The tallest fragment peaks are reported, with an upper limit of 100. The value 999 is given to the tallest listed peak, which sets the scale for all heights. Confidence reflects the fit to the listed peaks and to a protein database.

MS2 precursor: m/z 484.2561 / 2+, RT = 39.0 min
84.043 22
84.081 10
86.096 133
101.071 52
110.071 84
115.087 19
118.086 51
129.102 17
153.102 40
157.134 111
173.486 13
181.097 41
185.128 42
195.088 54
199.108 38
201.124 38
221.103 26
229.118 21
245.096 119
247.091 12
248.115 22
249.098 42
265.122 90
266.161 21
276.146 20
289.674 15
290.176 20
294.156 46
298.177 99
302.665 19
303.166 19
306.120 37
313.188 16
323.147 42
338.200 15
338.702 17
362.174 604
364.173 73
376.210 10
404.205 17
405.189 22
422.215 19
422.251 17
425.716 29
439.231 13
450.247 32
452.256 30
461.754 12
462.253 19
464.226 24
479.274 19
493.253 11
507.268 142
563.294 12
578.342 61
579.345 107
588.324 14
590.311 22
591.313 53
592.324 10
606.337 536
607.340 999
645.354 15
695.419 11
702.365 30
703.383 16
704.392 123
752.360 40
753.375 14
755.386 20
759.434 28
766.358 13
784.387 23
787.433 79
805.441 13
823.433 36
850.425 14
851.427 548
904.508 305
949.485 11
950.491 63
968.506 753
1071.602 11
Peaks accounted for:
y1: 118.086
y2: 265.122
y3: 362.174
b2: 185.128
b3: 313.188
b4: 450.247
b5: 507.268
b6: 606.337
b7: 703.383
b8: 850.425
b8 2+: 425.716
y2-CH4SO: 201.124
y3-CH4SO: 298.177
y7-NH3: 766.358
b6-H2O: 588.324
a2: 157.134
a4: 422.251
a5: 479.274
a6: 578.342
precursor-CH4SO 2+: 452.256
HGV internal: 294.156
QHG internal: 323.147
QHGV internal: 422.215
immonium Q-NH3: 84.043
immonium L/I: 86.096
immonium Q: 101.071
immonium H: 110.071
Top candidate: AIQHGVPM(+15.99)V
Conf.: confident
Elemental formula: C42H70N12O12S
Bond coverage: 7 of 8
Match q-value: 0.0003
Precursor neutral mass: 966.498 Da
Order not shown by the fragments: A1-I2

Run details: The biological source of the sample is Homo sapiens. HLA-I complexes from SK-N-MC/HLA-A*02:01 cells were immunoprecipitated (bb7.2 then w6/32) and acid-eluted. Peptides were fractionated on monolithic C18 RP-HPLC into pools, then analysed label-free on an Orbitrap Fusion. Sample conditions: run type: fraction series; strain: SK-N-MC expressing HLA-A*02:01; material: cells; health: Ewing sarcoma; treatment: untreated; extract: HLA class I peptides (bb7.2 immunoprecipitation); fraction: 7. There was no protease digestion in this experiment. The instrument used was Orbitrap Fusion.